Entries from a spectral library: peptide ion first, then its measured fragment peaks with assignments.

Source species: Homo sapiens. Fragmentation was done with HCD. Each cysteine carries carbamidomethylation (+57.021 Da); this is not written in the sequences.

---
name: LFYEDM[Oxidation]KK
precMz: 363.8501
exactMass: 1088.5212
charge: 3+
msms:
  110.073: 2
  120.082: 52  # immonium F
  127.088: 6
  129.103: 8  # y1-H2O
  130.087: 2  # y1-NH3
  136.077: 30  # immonium Y
  147.114: 6  # y1
  149.024: 3
  155.083: 9
  171.114: 2
  175.121: 1
  179.627: 3  # y3-CH4SO(2+)
  183.151: 5
  194.116: 2
  211.146: 3
  211.627: 15  # y3(2+)
  213.994: 2
  230.048: 2
  233.167: 43  # a2
  240.173: 2
  261.162: 12  # b2
  265.120: 10  # int(YE-CO)
  268.168: 2
  275.210: 2  # y2
  283.146: 38  # int(FY-CO)
  293.115: 6  # int(YE)
  311.142: 9  # int(FY)
  324.657: 2  # y5-H2O(2+)
  333.663: 2  # y5(2+)
  341.194: 2
  342.519: 2  # parent-CH4SO(3+)
  375.190: 3
  383.195: 11  # y6-CH4SO(2+)
  397.182: 2
  403.719: 2
  406.191: 3  # y6-H2O(2+)
  406.685: 3  # y6-NH3(2+)
  408.144: 4  # int(YED)
  412.726: 22
  415.195: 86  # y6(2+)
  422.247: 6  # y3
  424.228: 2  # b3
  456.730: 13  # y7-CH4SO(2+)
  468.299: 3
  469.268: 6
  473.276: 5  # y4-CH4SO
  479.726: 3  # y7-H2O(2+)
  488.730: 100  # y7(2+)
  495.257: 2
  537.275: 17  # y4
  555.211: 2  # int(FYED)
  584.310: 3
  602.319: 9  # y5-CH4SO
  603.330: 3
  614.304: 7
  648.308: 5  # y5-H2O
  666.318: 38  # y5
  701.280: 3
  727.389: 3
  765.381: 4  # y6-CH4SO
  829.383: 14  # y6
Conf.: 99%

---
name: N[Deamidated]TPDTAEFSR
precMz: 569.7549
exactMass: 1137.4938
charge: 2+
msms:
  118.853: 1
  120.081: 1  # immonium F
  120.312: 1
  126.055: 3
  126.436: 1
  129.067: 1
  129.103: 3
  136.432: 1
  137.419: 1
  144.066: 18
  166.510: 1
  171.077: 2
  174.105: 1
  175.119: 3  # y1
  185.093: 14  # int(PD-CO)
  187.108: 4
  189.087: 36  # a2
  213.087: 32  # int(PD)
  213.993: 3
  217.082: 17  # b2
  230.012: 2
  230.966: 2
  232.004: 3
  262.152: 3  # y2
  264.982: 3
  270.108: 2
  274.015: 3
  284.010: 13
  296.126: 4  # b3-H2O
  306.994: 2
  314.135: 12  # b3
  346.671: 2  # y6-H2O(2+)
  370.688: 3
  385.172: 3  # int(PDTA)
  392.194: 2  # y3-NH3
  406.244: 3
  406.293: 2
  409.220: 19  # y3
  452.714: 32  # y8-H2O(2+)
  454.975: 11
  461.718: 100  # y8(2+)
  461.781: 4
  478.970: 4
  507.977: 2
  514.208: 3
  538.263: 24  # y4
  550.622: 2
  560.749: 3  # parent-H2O(2+)
  561.258: 3
  609.300: 27  # y5
  679.321: 2
  692.341: 3  # y6-H2O
  710.349: 60  # y6
  799.138: 3
  807.368: 11  # y7-H2O
  810.323: 3
  825.377: 46  # y7
  905.416: 3
  922.429: 65  # y8
Conf.: 99%

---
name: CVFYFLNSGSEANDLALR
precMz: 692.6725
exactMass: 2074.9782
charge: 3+
msms:
  120.083: 25  # immonium F
  129.104: 27
  136.078: 12  # immonium Y
  147.115: 9
  173.131: 31
  175.121: 66  # y1
  183.115: 10
  186.090: 6  # int(AN)
  199.073: 24  # int(SE-H2O)
  201.126: 61
  202.085: 11  # int(NS)
  209.077: 5
  216.101: 22
  217.086: 16  # int(SE)
  230.080: 5  # int(ND)
  242.189: 5
  245.135: 9
  249.126: 5
  265.068: 5
  282.185: 85
  283.148: 5
  288.206: 50  # y2
  300.195: 29
  301.117: 9  # int(AND)
  342.692: 5  # y6-NH3(2+)
  343.129: 5
  351.205: 15  # y6(2+)
  359.245: 100  # y3
  378.154: 6
  386.723: 12  # y7(2+)
  401.191: 30
  412.144: 13
  447.178: 12
  472.330: 58  # y4
  494.760: 5  # y9(2+)
  498.226: 5
  518.249: 5
  536.263: 11
  546.244: 26
  564.259: 24
  570.250: 5  # b4
  578.341: 25
  587.358: 52  # y5
  615.305: 5  # y12-NH3(2+)
  634.777: 5
  635.273: 9
  665.330: 10
  665.828: 11
  674.335: 11
  680.667: 5
  701.403: 93  # y6
  711.329: 14
  747.871: 5
  748.374: 5
  755.408: 6  # y7-NH3
  772.444: 63  # y7
  812.379: 5
  829.915: 5
  884.461: 5  # y8-NH3
  901.483: 31  # y8
  988.521: 14  # y9
  1045.544: 11  # y10
  1132.567: 15  # y11
  1133.589: 5
Conf.: 99%

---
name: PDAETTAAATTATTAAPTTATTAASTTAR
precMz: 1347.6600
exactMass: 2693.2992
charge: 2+
msms:
  126.055: 4
  134.744: 2
  138.056: 4
  144.066: 3
  151.230: 2
  174.563: 2
  175.120: 2  # y1
  186.078: 4
  201.088: 2  # int(AE)
  204.088: 5
  213.088: 5  # b2
  246.229: 2
  249.122: 3
  276.357: 3
  282.271: 3
  284.126: 15  # b3
  285.167: 3
  297.510: 3
  413.170: 20  # b4
  484.207: 4
  496.205: 5  # b5-H2O
  514.219: 12  # b5
  579.252: 4
  582.300: 3
  597.257: 12  # b6-H2O
  606.325: 14  # y6
  628.293: 4
  650.285: 13
  668.291: 16  # b7-H2O
  671.336: 5
  686.301: 7  # b7
  721.320: 4
  739.326: 7  # b8-H2O
  757.337: 12  # b8
  766.331: 18
  792.350: 5
  810.366: 14  # b9-H2O
  828.382: 14  # b9
  879.458: 5  # y9
  911.414: 14  # b10-H2O
  912.434: 5
  950.501: 6  # y10
  994.443: 5
  1012.461: 7  # b11-H2O
  1051.540: 6  # y11
  1083.504: 8  # b12-H2O
  1249.643: 100  # y13
  1320.685: 58  # y14
  1330.145: 5
  1338.636: 7  # parent-H2O(2+)
  1356.649: 6  # b15-H2O
  1391.726: 34  # y15
  1427.697: 5  # b16-H2O
  1492.770: 23  # y16
  1593.805: 37  # y17
  1664.862: 20  # y18
  1765.907: 19  # y19
  1776.755: 4
  1866.934: 21  # y20
  1937.999: 20  # y21
  2008.986: 7
  2010.015: 7
  2081.072: 5
  2277.351: 5
Conf.: 98%

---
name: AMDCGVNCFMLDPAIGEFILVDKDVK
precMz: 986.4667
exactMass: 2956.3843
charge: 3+
msms:
  203.085: 13  # b2
  219.112: 12
  246.181: 32  # y2
  275.080: 16  # int(NC)
  276.063: 9  # int(DC)
  284.124: 15  # int(DPA)
  308.107: 9  # int(CF)
  317.127: 14  # int(CGV)
  318.111: 16  # b3
  333.086: 14  # int(DCG)
  335.139: 9
  361.209: 9  # y3
  422.149: 27  # int(NCF)
  439.146: 9  # int(CFM)
  468.246: 9  # int(PAIGE)
  489.305: 15  # y4
  503.194: 10
  535.162: 11  # b5
  553.189: 12  # int(NCFM)
  604.332: 25  # y5
  606.234: 11  # a6
  631.856: 8  # y11(2+)
  634.231: 21  # b6
  667.256: 10
  703.397: 22  # y6
  712.355: 9
  748.276: 9  # b7
  772.441: 53  # y14(2+)
  781.297: 19
  816.482: 39  # y7
  829.955: 13  # y15(2+)
  908.456: 9
  929.572: 17  # y8
  952.014: 12  # y17(2+)
  956.520: 10
  1017.526: 11
  1025.553: 18  # y18(2+)
  1026.545: 32
  1055.579: 9
  1076.631: 32  # y9
  1105.566: 13  # y19(2+)
  1116.590: 9
  1120.588: 20
  1130.602: 8
  1133.592: 13
  1162.585: 24  # y20(2+)
  1182.606: 9
  1198.118: 10
  1205.678: 15  # y10
  1219.652: 9
  1240.642: 12  # y22(2+)
  1262.698: 89  # y11
  1298.691: 19
  1375.781: 22  # y12
  1378.659: 8
  1385.791: 10
  1397.786: 9
  1404.734: 20
  1414.501: 16
  1543.871: 100  # y14
  1560.814: 14
  1582.617: 8  # b14
  1658.902: 31  # y15
  1771.977: 13  # y16
Conf.: 99%